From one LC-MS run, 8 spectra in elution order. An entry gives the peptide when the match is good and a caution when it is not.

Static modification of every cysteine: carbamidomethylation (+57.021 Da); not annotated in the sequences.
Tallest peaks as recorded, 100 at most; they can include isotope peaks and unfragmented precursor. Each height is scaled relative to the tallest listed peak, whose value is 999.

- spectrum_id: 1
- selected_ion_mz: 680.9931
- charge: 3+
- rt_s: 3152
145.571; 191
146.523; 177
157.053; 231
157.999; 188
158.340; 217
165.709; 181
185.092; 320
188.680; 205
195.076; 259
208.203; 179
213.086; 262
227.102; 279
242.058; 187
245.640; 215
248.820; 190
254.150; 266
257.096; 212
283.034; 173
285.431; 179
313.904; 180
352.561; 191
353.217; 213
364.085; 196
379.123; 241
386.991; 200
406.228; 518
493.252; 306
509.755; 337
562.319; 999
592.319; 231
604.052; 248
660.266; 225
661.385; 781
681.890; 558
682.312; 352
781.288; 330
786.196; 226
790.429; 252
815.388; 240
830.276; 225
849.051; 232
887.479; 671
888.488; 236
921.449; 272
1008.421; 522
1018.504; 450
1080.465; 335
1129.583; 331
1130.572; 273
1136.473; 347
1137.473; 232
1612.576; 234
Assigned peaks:
213.086	b2-H2O
406.228	y4
562.319	y6
661.385	y7
781.288	b7-H2O
790.429	y8
887.479	y9
888.488	y9 M+1
1008.421	b9-H2O
1129.583	y12
1136.473	b11-H2O
1137.473	b11-H2O M+1
Candidate peptides: {"ETDCGVHINAGPEVGVASTK": "high"}
Theoretical neutral mass: 2039.9582 Da
Precursor neutral mass: 2039.957 Da

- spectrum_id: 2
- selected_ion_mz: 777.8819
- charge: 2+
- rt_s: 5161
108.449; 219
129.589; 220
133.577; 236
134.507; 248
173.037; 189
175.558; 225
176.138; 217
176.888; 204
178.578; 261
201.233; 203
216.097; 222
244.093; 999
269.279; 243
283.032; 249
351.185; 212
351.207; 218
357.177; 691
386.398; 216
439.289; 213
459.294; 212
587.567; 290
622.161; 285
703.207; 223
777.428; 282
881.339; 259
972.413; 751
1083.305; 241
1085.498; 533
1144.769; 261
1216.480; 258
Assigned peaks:
216.097	a2
244.093	b2
357.177	b3
972.413	y7
1085.498	y8
Candidate peptides: {"NELLLENYNNYR": "high"}
Theoretical neutral mass: 1553.7474 Da
Precursor neutral mass: 1553.749 Da

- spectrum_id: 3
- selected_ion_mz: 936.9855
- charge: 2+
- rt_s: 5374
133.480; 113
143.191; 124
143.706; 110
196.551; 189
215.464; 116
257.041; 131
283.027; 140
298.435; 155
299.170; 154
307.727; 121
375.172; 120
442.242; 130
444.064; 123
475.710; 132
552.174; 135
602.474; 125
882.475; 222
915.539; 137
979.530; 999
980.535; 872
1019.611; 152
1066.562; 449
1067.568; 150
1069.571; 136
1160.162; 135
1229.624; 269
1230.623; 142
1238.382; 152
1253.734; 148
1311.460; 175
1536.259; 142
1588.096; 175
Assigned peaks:
299.170	b3
882.475	y8
979.530	y9
980.535	y9 M+1
1066.562	y10
1067.568	y10 M+1
1229.624	y11
1230.623	y11 M+1
Candidate peptides: {"LANMTLYSPPPTNLQGR": "high"}
Theoretical neutral mass: 1871.9564 Da
Precursor neutral mass: 1871.956 Da

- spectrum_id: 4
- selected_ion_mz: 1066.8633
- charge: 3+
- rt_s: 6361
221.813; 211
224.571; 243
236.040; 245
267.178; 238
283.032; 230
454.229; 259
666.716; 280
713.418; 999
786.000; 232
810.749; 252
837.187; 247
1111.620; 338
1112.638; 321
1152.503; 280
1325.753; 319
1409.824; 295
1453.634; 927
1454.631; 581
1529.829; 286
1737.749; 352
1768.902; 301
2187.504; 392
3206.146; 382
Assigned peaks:
454.229	int PENL
713.418	y6
1111.620	y10
1152.503	b10
1325.753	y12
1453.634	b13
1454.631	b13 M+1
Candidate peptides: {"TGVIDHHNYDVSDPGEHTLIVADPENLLK": "low"}
Precursor neutral mass: 3197.568 Da

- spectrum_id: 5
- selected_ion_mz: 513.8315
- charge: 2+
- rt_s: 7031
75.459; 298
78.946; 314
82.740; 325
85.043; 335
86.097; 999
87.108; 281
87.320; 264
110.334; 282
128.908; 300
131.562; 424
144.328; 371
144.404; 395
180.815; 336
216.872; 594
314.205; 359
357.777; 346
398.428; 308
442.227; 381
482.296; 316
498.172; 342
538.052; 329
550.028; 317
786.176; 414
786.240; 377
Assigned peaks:
86.097	Imm-L/I
314.205	b3
Candidate peptides: {"LSLPLKDLK": "low"}
Precursor neutral mass: 1025.648 Da

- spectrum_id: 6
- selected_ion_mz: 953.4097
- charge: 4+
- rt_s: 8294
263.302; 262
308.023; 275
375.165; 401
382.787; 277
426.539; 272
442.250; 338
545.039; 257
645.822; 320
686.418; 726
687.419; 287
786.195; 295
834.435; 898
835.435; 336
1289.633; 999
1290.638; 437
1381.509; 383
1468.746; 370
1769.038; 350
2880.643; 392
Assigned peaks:
375.165	int PNY
834.435	y7
835.435	y7 M+1
1289.633	y11
1290.638	y11 M+1
1381.509	b13
Candidate peptides: {"DGPMCMFDNQGGAPNYYPNSFSAPETQPQFVESK": "low"}
Precursor neutral mass: 3809.610 Da

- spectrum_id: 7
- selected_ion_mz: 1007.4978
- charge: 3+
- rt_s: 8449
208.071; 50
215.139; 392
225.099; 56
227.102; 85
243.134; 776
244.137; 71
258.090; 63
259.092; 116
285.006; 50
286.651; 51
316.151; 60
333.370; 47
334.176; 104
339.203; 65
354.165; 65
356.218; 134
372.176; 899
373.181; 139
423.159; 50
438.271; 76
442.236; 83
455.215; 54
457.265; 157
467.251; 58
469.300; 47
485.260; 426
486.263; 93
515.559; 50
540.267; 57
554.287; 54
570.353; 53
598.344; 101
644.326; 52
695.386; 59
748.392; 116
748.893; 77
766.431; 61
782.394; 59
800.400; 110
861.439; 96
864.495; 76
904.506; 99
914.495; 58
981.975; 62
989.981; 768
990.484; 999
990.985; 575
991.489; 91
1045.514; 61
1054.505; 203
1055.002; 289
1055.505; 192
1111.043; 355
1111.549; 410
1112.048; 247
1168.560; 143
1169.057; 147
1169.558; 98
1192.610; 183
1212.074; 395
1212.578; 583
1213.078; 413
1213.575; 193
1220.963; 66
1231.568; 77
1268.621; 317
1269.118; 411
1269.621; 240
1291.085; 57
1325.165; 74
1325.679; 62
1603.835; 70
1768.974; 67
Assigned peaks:
215.139	a2
227.102	int EP
243.134	b2
244.137	b2 M+1
258.090	int PC
259.092	int EE
316.151	int LSD
354.165	b3-H2O
356.218	int EIL
372.176	b3
373.181	b3 M+1
455.215	int DLEP
457.265	a4
467.251	b4-H2O
485.260	b4
486.263	b4 M+1
570.353	a5
598.344	b5
695.386	y5
748.392	y12++
748.893	y12++ M+1
782.394	b7-H2O
800.400	b7
861.439	y14++
989.981	y16++
990.484	y16++ M+1
990.985	y16++ M+2
991.489	y16++ M+3
1054.505	y17++
1055.002	y17++ M+1
1055.505	y17++ M+2
1111.043	y18++
1111.549	y18++ M+1
1112.048	y18++ M+2
1168.560	y19++
1169.057	y19++ M+1
1169.558	y19++ M+2
1192.610	y10
1212.074	b21++
1212.578	b21++ M+1
1213.078	b21++ M+2
1213.575	b21++ M+3
1268.621	y21++
1269.118	y21++ M+1
1269.621	y21++ M+2
1325.165	y22++
Candidate peptides: {"LEEILSDLEPCPEFRPQSANPFYLR": "very high"}
Theoretical neutral mass: 3019.4750 Da
Precursor neutral mass: 3019.472 Da

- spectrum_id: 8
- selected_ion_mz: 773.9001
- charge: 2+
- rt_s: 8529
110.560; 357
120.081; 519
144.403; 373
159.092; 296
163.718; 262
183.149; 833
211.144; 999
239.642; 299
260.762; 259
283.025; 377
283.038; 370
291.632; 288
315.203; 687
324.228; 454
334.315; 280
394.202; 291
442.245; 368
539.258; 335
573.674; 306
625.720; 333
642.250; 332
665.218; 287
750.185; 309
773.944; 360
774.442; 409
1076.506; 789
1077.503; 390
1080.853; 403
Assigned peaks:
120.081	Imm-F
159.092	Imm-W
183.149	a2
211.144	b2
315.203	y3
324.228	b3
1076.506	y9
1077.503	y9 M+1
Candidate peptides: {"LPLFPEDSWFPAK": "high"}
Theoretical neutral mass: 1545.7868 Da
Precursor neutral mass: 1545.786 Da

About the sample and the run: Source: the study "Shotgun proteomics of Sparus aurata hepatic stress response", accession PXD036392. The sample under study is from Sparus aurata. Sample details: material: liver; trial: hypoxia; time: 48 h. Proteins were proteolysed with trypsin. Measured on Q Exactive.